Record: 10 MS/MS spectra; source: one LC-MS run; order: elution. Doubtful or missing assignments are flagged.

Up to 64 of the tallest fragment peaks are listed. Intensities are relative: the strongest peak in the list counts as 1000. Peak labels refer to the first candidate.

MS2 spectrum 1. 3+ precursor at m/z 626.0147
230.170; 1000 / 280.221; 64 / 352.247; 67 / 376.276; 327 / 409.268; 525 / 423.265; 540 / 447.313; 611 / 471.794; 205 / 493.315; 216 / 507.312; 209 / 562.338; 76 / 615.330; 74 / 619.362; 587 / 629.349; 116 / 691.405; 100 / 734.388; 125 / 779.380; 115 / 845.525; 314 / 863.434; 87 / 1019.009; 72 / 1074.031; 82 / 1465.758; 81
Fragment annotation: [(376.276, "y1 +K(tmt)"), (447.313, "y2 +A"), (562.338, "y3 +D"), (619.362, "y4 +G"), (734.388, "y5 +N(deam)"), (863.434, "y6 +E"), (845.525, "b4"), (423.265, "b4^2+"), (471.794, "b5^2+ +P"), (507.312, "b6^2+ +A"), (629.349, "b8^2+ +EN(deam)"), (230.170, "tag ion")]
Peptide: (tmt)-K(tmt)GSNPAEN(deam)GDAK(tmt) [99%]
Precursor error: -4.5 ppm
Explained intensity: 75%
Residues whose order the peaks leave open: K1-N4

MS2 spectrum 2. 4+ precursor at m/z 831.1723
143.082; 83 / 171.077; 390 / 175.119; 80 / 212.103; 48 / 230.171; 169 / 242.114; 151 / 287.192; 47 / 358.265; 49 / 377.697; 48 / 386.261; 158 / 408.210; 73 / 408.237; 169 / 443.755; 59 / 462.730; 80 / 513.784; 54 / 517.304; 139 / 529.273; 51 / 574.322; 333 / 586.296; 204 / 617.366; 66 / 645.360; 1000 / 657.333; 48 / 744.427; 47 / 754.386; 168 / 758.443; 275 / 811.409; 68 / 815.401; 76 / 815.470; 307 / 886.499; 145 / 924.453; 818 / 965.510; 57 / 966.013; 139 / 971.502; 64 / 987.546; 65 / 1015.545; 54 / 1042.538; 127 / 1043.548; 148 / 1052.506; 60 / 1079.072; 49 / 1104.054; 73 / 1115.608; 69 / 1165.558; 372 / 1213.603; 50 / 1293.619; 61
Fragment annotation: [(175.119, "y1 +R"), (529.273, "y5"), (586.296, "y6 +G"), (657.333, "y7 +A"), (754.386, "y8 +P"), (377.697, "y8^2+"), (811.409, "y9 +G"), (924.453, "y10 +P(ox)"), (462.730, "y10^2+"), (1052.506, "y12 +GA"), (1165.558, "y13 +P(ox)"), (1293.619, "y15 +GA"), (1104.054, "y22^2+"), (287.192, "b1 +(tmt)-G"), (386.261, "b2 +V"), (517.304, "b3 +M"), (574.322, "b4 +G"), (645.360, "b5 +A"), (758.443, "b6 +I"), (815.470, "b7 +G"), (886.499, "b8 +A"), (987.546, "b9 +T"), (1115.608, "b11 +GA"), (965.510, "b17^2+"), (1043.548, "b19^2+ +VG"), (1079.072, "b20^2+ +A"), (358.265, "a2"), (617.366, "a5"), (143.082, "internal P(ox)G-CO"), (171.077, "internal P(ox)G"), (242.114, "internal GAP(ox)"), (230.171, "tag ion")]
Peptide: (tmt)-GVMGAIGATGAP(ox)GK(tmt)DGDVGAP(ox)GAP(ox)GPAGPAGER [70%]; or another sequence or form [30%]

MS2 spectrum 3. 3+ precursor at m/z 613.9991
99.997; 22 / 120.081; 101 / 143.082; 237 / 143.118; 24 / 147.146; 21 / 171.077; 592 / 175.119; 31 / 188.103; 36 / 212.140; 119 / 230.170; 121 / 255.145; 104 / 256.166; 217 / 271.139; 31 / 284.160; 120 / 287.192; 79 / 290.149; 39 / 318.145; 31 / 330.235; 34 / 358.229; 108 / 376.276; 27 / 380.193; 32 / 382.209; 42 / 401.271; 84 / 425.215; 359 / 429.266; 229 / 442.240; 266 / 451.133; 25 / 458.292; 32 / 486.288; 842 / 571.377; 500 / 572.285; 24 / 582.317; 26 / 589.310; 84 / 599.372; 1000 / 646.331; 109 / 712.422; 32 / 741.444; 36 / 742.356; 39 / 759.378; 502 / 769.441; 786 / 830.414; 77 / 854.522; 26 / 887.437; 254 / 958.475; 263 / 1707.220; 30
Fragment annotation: [(175.119, "y1 +R"), (442.240, "y4 +P(ox)GP"), (589.310, "y5 +F"), (646.331, "y6 +G"), (759.378, "y7 +P(ox)"), (380.193, "y7^2+"), (830.414, "y8 +A"), (887.437, "y9 +G"), (958.475, "y10 +A"), (287.192, "b1 +(tmt)-G"), (358.229, "b2 +A"), (429.266, "b3 +A"), (486.288, "b4 +G"), (599.372, "b5 +L"), (712.422, "b6 +P(ox)"), (769.441, "b7 +G"), (255.145, "y2-NH3"), (425.215, "y4-NH3"), (572.285, "y5-NH3"), (742.356, "y7-NH3"), (330.235, "a2"), (401.271, "a3"), (458.292, "a4"), (571.377, "a5"), (741.444, "a7"), (143.082, "internal AA"), (171.077, "internal P(ox)G"), (284.160, "internal GLP(ox)"), (318.145, "internal P(ox)GF"), (120.081, "immonium F"), (230.170, "tag ion")]
Peptide: (tmt)-GAAGLP(ox)GIAGAP(ox)GFP(ox)GPR [70%]; or another sequence or form [30%]

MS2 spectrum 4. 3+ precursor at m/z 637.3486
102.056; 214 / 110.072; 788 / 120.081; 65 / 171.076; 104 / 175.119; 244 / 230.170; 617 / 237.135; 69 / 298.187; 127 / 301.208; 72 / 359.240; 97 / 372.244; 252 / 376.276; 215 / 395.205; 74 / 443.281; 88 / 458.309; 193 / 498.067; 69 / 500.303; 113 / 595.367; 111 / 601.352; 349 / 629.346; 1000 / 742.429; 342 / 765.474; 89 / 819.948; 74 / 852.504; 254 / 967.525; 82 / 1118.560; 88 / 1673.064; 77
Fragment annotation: [(175.119, "y1 +R"), (359.240, "y3 +LA"), (458.309, "y4 +V"), (595.367, "y5 +H"), (298.187, "y5^2+"), (765.474, "y7 +GL"), (852.504, "y8 +S"), (967.525, "y9 +D"), (301.208, "b1 +(tmt)-A"), (372.244, "b2 +A"), (443.281, "b3 +A"), (500.303, "b4 +G"), (629.346, "b5 +E"), (742.429, "b6 +L"), (601.352, "a5"), (237.135, "internal HV"), (395.205, "internal SGLH"), (102.056, "immonium E"), (110.072, "immonium H"), (230.170, "tag ion")]
Peptide: (tmt)-AAAGELAEDSGLHVLAR as its M+1 isotope [99%]
Explained intensity: 88%
Residues whose order the peaks leave open: A7-E8, G11-L12, L15-A16

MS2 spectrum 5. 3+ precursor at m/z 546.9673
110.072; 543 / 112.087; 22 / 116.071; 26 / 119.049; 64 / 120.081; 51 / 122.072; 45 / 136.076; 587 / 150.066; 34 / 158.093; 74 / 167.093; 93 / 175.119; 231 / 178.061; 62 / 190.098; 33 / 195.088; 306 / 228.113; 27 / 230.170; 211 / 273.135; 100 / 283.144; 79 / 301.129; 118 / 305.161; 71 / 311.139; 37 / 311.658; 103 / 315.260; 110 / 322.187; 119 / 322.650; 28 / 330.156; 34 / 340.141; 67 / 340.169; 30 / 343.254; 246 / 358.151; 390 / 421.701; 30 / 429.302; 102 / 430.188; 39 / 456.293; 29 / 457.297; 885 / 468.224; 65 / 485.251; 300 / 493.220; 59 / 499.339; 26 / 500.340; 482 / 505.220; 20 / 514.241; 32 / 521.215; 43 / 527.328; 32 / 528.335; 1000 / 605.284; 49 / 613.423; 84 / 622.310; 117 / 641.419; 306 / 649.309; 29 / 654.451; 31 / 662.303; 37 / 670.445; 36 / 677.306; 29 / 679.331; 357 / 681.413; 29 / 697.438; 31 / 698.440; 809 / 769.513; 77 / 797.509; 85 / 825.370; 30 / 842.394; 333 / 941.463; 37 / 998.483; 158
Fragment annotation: [(175.119, "y1 +R"), (322.187, "y2 +F"), (485.251, "y3 +Y"), (622.310, "y4 +H"), (311.658, "y4^2+"), (679.331, "y5 +G"), (340.169, "y5^2+"), (842.394, "y6 +Y"), (421.701, "y6^2+"), (941.463, "y7 +V"), (998.483, "y8 +G"), (343.254, "b1 +(tmt)-L"), (457.297, "b2 +N"), (528.335, "b3 +A"), (641.419, "b4 +L"), (698.440, "b5 +G"), (797.509, "b6 +V"), (158.093, "y1-NH3"), (305.161, "y2-NH3"), (468.224, "y3-NH3"), (605.284, "y4-NH3"), (662.303, "y5-NH3"), (825.370, "y6-NH3"), (681.413, "b5-NH3"), (315.260, "a1"), (429.302, "a2"), (500.340, "a3"), (613.423, "a4"), (670.445, "a5"), (769.513, "a6"), (167.093, "internal GH-CO"), (195.088, "internal GH"), (273.135, "internal HY-CO"), (283.144, "internal YF-CO"), (301.129, "internal HY"), (311.139, "internal YF"), (358.151, "internal YGH"), (505.220, "internal GHYF"), (521.215, "internal YGHY"), (110.072, "immonium H"), (112.087, "immonium R-NH3"), (120.081, "immonium F"), (136.076, "immonium Y"), (230.170, "tag ion")]
Peptide: (tmt)-LNALGVYGHYFR [99%]
Precursor error: -4.9 ppm
Explained intensity: 92%
Residues whose order the peaks leave open: none

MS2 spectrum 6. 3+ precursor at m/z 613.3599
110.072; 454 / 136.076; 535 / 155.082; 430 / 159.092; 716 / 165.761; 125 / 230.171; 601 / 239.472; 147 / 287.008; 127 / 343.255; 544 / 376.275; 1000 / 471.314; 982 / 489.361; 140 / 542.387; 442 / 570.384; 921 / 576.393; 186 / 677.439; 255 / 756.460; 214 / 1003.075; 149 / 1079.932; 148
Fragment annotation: [(376.275, "y1 +K(tmt)"), (489.361, "y2 +I"), (576.393, "y3 +S"), (677.439, "y4 +T"), (343.255, "b1 +(tmt)-L"), (471.314, "b2 +Q"), (570.384, "b3 +V"), (756.460, "b4 +W"), (542.387, "a3"), (155.082, "internal PG"), (136.076, "immonium Y"), (159.092, "immonium W"), (230.171, "tag ion")]
Peptide: (tmt)-LQVWPGYSTSIK(tmt) as its M+1 isotope [99%]
Explained intensity: 86%
Residues whose order the peaks leave open: P5-S8

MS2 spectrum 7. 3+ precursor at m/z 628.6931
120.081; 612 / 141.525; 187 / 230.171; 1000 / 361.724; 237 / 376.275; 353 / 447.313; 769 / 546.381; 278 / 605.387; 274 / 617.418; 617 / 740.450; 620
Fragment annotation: [(376.275, "y1 +K(tmt)"), (447.313, "y2 +A"), (617.418, "y4 +GL"), (605.387, "b3 +(tmt)-VYI"), (120.081, "immonium F"), (230.171, "tag ion")]
Peptide: (tmt)-VYIVNDGFEGLAK(tmt) as its M+1 isotope [90%]
Explained intensity: 73%
Residues whose order the peaks leave open: V1-I3, V4-E9, G10-L11

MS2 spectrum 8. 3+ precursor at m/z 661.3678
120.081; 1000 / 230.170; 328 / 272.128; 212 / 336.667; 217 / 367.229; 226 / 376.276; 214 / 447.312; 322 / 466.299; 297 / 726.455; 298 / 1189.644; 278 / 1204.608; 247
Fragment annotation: [(376.276, "y1 +K(tmt)"), (447.312, "y2 +A"), (367.229, "b1 +(tmt)-H"), (466.299, "b2 +V"), (726.455, "b4 +FI"), (120.081, "immonium F"), (230.170, "tag ion")]
Peptide: (tmt)-HVFIVDNFDAFAK(tmt) as its M+1 isotope [90%]
Explained intensity: 74%
Residues whose order the peaks leave open: F3-I4, V5-F11

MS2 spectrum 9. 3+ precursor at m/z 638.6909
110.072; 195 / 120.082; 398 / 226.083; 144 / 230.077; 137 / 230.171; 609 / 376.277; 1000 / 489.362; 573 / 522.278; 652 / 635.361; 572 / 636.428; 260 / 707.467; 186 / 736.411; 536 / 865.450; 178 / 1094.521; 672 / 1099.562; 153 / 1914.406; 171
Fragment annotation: [(376.277, "y1 +K(tmt)"), (489.362, "y2 +I"), (636.428, "y3 +F"), (707.467, "y4 +A"), (522.278, "b2 +(tmt)-YE"), (635.361, "b3 +L"), (736.411, "b4 +T"), (865.450, "b5 +E"), (1094.521, "b7 +ND"), (230.077, "internal ND"), (120.082, "immonium F"), (230.171, "tag ion")]
Peptide: (tmt)-YELTENDLAFIK(tmt) [99%]
Precursor error: -2.2 ppm
Explained intensity: 90%
Residues whose order the peaks leave open: Y1-E2, N6-D7

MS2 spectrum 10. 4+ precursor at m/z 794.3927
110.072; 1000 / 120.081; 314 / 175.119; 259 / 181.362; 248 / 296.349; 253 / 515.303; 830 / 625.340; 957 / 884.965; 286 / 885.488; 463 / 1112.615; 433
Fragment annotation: [(175.119, "y1 +R"), (515.303, "b3 +(tmt)-GLD"), (885.488, "b6 +IEQ"), (1112.615, "b8 +VQ"), (625.340, "b9^2+ +H"), (110.072, "immonium H"), (120.081, "immonium F")]
Peptide: (tmt)-GLDIEQVQHVVNFDM(ox)PSSIDEYVHR as its M+2 isotope [35%]; or (tmt)-GLDIEQVQHVVNFDMP(ox)SSIDEYVHR as its M+2 isotope [15%]; or (tmt)-GLDIEQVQHVVNFDMPSSIDEYVH(ox)R as its M+2 isotope [5%]; or another sequence or form [45%]
The doubt is over which residue is modified.

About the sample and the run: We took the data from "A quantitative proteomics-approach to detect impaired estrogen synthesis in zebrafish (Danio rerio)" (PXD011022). The sample derives from Danio rerio. Zebrafish were exposed for 21 days to the aromatase inhibitor fadrozole at 0, 0.1, 1 and 10 µg/L in a fish short-term reproduction assay to link aromatase inhibition with reproductive effects. Liver and gonad proteomes of each sex were quantified by TMT-6plex, with the dose groups and replicates pooled into one multiplexed run per tissue. Tissue homogenized in urea/thiourea/CHAPS/TEAB; TCEP reduction, iodoacetamide alkylation, overnight trypsin digestion; TMT-6plex labelling and pooling; nanoLC gradient 5–95% acetonitrile, data-dependent acquisition on Q Exactive. Conditions of this sample: material: testis; time: 21 days exposure. enzyme=trypsin. Mass spectrometer used: Q Exactive.